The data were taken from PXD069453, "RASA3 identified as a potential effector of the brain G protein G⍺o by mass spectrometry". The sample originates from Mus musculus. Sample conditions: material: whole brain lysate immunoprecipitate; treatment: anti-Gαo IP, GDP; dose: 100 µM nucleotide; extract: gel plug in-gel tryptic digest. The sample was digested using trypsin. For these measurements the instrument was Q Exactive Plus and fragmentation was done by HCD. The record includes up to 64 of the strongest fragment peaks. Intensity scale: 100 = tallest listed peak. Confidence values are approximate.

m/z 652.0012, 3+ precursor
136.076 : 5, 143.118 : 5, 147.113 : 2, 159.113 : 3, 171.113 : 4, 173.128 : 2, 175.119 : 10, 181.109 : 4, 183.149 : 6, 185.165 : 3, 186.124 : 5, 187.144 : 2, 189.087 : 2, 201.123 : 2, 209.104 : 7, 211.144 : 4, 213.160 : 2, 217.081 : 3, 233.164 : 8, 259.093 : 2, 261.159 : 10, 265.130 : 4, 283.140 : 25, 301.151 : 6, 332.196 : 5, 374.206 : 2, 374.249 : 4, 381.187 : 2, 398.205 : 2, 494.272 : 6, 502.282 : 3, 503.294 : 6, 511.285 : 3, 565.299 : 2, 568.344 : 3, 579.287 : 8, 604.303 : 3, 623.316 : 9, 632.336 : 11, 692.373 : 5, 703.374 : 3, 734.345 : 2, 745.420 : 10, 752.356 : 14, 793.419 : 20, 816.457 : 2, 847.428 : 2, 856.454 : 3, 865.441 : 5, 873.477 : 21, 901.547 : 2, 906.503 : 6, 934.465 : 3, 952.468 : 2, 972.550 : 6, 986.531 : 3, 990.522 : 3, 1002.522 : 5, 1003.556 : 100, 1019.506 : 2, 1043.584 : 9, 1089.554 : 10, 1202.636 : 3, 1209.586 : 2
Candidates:
  HATALEELSEQLEQ[Deamidated]AKR (95%)
Mods: deamidation on Q14
Formula: C82H136N24O31
Theoretical neutral mass: 1952.9803 Da
Precursor error: +0.7 ppm
Share of listed intensity explained: 32%
Backbone bonds with an ion: 13 of 16
Organism: Mus musculus
Precursor neutral mass: 1952.982 Da
Stretches of unproven order: H1-A2, T3-A4, A15-K16
Peaks accounted for: [(175.12, "y1"), (181.11, "a2"), (209.10, "b2"), (374.25, "y3"), (381.19, "b4"), (494.27, "b5"), (503.29, "y4"), (623.32, "b6"), (632.34, "y5"), (734.35, "b7-H2O"), (745.42, "y6"), (752.36, "b7"), (847.43, "b8-H2O"), (856.45, "y7-NH3"), (865.44, "b8"), (873.48, "y7"), (934.47, "b9-H2O"), (952.47, "b9"), (1002.52, "y8"), (1089.55, "y9"), (1202.64, "y10")]